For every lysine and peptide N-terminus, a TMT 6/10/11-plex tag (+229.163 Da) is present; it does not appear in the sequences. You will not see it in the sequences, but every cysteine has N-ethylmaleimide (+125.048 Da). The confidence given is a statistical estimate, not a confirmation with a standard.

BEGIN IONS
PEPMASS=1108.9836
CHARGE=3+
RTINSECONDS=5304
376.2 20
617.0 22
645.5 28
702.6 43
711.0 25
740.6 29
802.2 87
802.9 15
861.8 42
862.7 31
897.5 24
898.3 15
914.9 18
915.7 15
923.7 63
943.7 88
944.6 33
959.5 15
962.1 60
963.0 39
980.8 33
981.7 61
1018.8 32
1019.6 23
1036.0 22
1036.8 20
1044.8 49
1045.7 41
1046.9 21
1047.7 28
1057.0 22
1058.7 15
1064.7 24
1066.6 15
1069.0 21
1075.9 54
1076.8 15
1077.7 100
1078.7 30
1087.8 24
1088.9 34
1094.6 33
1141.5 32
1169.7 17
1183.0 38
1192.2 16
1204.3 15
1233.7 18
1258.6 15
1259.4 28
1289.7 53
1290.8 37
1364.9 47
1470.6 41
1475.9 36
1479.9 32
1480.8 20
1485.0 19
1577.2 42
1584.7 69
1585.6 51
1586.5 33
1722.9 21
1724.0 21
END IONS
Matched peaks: y1 = 376.2, y4 = 943.7, y5 = 1044.8, y7^2+ = 617.0, y8 = 1289.7, y8^2+ = 645.5, y13^2+ = 923.7, y16^2+ = 1088.9, y19^2+ = 1258.6, y23^2+ = 1470.6, b11 = 1479.9, b11^2+ = 740.6, b13 = 1722.9, b13^2+ = 861.8, b14^2+ = 897.5, b15^2+ = 962.1, b16^2+ = 1018.8, b18^2+ = 1075.9, b19^2+ = 1141.5, b18-H2O^2+ = 1066.6, y18^3+ or y11^2+ = 802.2, y23^3+ or y14^2+ = 980.8, b10 or y21^2+ = 1364.9, y4 isotope = 944.6, y5 isotope = 1045.7, y8 isotope = 1290.8, b11 isotope = 1480.8, b13 isotope = 1724.0
Sequences that fit: {"RPNVLLLLTDDQDAELGGMTPLKK": 0.99}
Modifications: only the fixed ones
Formula: C139[13C]12H257N34[15N]3O43S
Calculated mass: 3323.9095 Da
Mass error: +5.8 ppm
Explained intensity: 50%
Backbone bonds with an ion: 13 of 23
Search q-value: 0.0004
Precursor neutral mass: 3323.929 Da
Order not fixed by the main ion series: P2-L5, T9-D11, Q12-D13, P21-K23

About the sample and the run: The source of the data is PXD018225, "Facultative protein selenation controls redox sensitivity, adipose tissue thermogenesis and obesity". The biological source of the sample is Mus musculus. Cleavage enzyme: trypsin. Instrument used: LTQ Orbitrap Velos. Fragmentation used: CID. Fragment masses are of low resolution, good to about 0.5 m/z.